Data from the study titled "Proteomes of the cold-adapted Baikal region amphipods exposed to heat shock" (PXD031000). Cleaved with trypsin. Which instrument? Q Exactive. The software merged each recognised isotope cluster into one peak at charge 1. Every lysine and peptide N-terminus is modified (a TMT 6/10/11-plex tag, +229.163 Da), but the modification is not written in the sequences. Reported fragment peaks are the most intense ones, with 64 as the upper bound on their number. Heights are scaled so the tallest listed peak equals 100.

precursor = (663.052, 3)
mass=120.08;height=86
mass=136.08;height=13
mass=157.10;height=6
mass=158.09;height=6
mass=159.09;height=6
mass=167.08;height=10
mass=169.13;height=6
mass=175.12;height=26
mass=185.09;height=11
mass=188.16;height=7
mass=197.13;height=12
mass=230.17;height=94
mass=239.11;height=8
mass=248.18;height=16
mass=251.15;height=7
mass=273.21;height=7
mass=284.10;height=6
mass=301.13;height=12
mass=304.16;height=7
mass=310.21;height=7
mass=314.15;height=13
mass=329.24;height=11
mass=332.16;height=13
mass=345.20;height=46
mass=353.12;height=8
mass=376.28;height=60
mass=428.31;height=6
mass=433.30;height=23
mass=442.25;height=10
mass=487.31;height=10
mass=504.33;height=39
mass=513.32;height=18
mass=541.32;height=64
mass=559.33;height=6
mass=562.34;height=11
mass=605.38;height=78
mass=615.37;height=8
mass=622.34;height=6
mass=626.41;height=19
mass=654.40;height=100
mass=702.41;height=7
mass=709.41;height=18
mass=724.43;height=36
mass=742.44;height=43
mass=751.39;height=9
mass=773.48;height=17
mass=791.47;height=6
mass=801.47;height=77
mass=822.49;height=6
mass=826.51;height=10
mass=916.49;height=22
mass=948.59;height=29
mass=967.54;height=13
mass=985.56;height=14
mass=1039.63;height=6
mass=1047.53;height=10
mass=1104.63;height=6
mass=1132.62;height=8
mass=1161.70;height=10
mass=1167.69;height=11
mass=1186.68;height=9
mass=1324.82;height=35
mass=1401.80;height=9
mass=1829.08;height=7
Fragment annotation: 376.28 [y1] | 504.33 [y2] | 605.38 [y3] | 742.44 [y4] | 1186.68 [y8] | 345.20 [b1] | 442.25 [b2] | 541.32 [b3] | 654.40 [b4] | 801.47 [b5] | 985.56 [b7] | 1132.62 [b8] | 487.31 [y2-NH3] | 724.43 [y4-H2O] | 967.54 [b7-H2O] | 513.32 [a3] | 626.41 [a4] | 773.48 [a5] | 1104.63 [a8] | 157.10 [internal PS-CO] | 167.08 [internal PS-H2O] | 169.13 [internal PV-CO] | 185.09 [internal PS] | 197.13 [internal PV] | 239.11 [internal HT] | 251.15 [internal IH] | 310.21 [internal PVL] | 314.15 [internal FPS-H2O] | 332.16 [internal FPS] | 120.08 [immonium F] | 230.17 [whole tag]
Suggested sequence: DPVLFPSFIHTQK, confident, 99%
Elemental formula: C89[13C]8H149N19[15N]2O23; Intensity explained: 71%; Bonds covered: 11 of 12; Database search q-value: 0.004; Residues whose order the peaks leave open: P6-S7